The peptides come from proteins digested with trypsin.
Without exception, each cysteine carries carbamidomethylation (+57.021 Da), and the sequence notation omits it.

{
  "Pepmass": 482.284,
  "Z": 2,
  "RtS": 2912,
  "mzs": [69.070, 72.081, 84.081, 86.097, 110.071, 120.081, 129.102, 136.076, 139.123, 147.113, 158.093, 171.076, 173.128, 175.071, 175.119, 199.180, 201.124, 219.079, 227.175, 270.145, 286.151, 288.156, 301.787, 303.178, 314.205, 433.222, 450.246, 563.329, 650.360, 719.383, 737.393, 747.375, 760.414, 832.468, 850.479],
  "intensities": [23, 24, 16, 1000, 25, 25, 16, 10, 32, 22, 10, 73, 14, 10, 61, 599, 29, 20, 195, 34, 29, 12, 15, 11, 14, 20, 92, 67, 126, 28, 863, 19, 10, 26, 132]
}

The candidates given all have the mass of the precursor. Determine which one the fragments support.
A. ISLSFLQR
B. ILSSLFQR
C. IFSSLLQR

Answer: B (ILSSLFQR).

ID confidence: 0.99
Annotated peaks: 86.097 (imm L/I); 120.081 (imm F); 158.093 (y1-NH3); 173.128 (internal LS-CO); 175.071 (internal SS); 175.119 (y1); 199.180 (a2); 201.124 (internal LS); 227.175 (b2); 270.145 (internal LSS-H2O); 286.151 (y2-NH3); 288.156 (internal LSS); 303.178 (y2); 314.205 (b3); 433.222 (y3-NH3); 450.246 (y3); 563.329 (y4); 650.360 (y5); 719.383 (y6-H2O); 737.393 (y6); 832.468 (y7-H2O); 850.479 (y7)